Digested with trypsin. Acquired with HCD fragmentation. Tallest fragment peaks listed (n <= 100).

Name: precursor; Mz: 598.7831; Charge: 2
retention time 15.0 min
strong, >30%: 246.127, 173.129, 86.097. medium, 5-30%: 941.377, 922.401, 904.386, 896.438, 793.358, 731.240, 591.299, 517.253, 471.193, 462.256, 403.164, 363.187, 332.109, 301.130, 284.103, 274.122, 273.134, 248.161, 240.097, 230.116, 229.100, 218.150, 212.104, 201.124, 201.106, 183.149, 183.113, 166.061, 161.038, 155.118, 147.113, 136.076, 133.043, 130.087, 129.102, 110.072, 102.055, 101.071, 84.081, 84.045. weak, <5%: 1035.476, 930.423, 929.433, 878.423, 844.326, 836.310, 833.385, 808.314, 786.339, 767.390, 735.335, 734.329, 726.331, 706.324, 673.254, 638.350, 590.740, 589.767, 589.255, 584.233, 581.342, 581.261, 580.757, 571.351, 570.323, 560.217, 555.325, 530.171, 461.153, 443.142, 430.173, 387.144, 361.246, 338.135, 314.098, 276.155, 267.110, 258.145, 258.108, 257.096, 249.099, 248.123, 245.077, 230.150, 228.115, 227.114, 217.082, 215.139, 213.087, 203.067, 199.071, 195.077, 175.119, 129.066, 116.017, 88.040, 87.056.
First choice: YHEEGGYITK (very strong, 99%)
PTMs: none
Intensity explained: 30%
Backbone bonds with an ion: 8 of 9
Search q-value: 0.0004
Observed mass: 1195.552 Da
Peaks accounted for: 84.045 Imm-E-H2O | 84.081 Imm-K-NH3 | 86.097 Imm-L/I | 102.055 Imm-E | 110.072 Imm-H | 129.102 y1-H2O | 130.087 y1-NH3 | 136.076 Imm-Y | 147.113 y1 | 230.150 y2-H2O | 248.161 y2 | 273.134 a2 | 301.130 b2 | 361.246 y3 | 430.173 b3 | 517.253 y9 2+ | 638.350 y6 | 673.254 b6 | 767.390 y7 | 878.423 y8-H2O | 896.438 y8
Probable co-eluting peptide: QEPLGGDDC[Carbamidomethyl]HA (2+, m/z 599.74): 227.114 y2 | 258.108 b2 | 387.144 y3 | 731.240 y7 | 844.326 y8 | 941.377 y9